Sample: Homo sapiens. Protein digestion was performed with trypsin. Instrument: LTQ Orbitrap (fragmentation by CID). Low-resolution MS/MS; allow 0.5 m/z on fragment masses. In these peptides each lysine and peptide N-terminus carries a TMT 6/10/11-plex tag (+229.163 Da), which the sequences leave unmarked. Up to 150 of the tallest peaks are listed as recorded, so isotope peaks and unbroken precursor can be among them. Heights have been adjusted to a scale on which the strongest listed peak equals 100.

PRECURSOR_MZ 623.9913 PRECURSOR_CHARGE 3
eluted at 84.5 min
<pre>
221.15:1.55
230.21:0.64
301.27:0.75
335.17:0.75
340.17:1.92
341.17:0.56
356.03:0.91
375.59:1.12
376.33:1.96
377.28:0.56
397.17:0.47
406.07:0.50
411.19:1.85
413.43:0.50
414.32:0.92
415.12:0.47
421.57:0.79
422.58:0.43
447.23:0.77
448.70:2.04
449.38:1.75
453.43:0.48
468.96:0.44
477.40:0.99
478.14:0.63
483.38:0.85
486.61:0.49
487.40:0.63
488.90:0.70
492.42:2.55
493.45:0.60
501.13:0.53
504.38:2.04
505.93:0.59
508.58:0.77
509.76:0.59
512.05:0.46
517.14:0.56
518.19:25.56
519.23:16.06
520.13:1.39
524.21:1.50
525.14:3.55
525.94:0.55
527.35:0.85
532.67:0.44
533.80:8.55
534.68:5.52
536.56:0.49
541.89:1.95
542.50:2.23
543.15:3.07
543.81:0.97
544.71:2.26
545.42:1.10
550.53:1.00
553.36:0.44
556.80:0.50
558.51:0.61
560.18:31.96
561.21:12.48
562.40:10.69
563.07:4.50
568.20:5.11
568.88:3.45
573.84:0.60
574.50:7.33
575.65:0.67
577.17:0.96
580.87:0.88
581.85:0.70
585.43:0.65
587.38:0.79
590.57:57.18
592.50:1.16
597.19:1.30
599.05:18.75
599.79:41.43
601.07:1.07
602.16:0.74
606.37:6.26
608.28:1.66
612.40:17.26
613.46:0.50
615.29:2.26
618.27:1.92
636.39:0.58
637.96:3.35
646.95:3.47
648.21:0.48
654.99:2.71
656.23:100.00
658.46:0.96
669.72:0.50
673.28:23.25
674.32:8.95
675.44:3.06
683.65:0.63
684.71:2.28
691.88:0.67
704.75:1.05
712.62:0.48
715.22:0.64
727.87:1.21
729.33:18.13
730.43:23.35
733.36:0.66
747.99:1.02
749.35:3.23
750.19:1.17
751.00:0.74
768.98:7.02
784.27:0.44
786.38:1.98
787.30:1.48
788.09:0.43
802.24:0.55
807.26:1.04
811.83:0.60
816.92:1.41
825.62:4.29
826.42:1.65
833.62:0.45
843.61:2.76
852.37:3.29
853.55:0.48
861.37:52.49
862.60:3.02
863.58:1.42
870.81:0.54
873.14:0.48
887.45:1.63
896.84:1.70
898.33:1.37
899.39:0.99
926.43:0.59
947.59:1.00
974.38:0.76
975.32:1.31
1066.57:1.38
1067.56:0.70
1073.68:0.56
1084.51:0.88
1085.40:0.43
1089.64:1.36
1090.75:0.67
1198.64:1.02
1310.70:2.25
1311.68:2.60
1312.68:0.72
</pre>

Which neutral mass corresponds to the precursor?
Applying (m/z − 1.00728) × 3 yields 1868.952 Da.

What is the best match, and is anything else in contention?
1. DFGSIFSTLLPGANAM 99%

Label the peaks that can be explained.
b8-H2O++ 533.80
y6+ 560.18
y6+ isotope 561.21
b9-H2O++ 590.57
b9++ 599.79
b10-H2O++ 646.95
b10++ 656.23
y7+ 673.28
y7+ isotope 674.32
b5+ 749.35
b5+ isotope 750.19
b14++ 825.62
b15++ 861.37
b10+ 1310.70

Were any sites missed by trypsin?
No site was missed.

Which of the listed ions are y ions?
y6 and y7.

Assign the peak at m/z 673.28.
At m/z 673.28: y7+, corresponding to the last 7 residues (LPGANAM), charge 1+.

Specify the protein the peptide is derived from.
Structural maintenance of chromosomes protein 2 (SMC2, O95347), residues 1040 to 1055.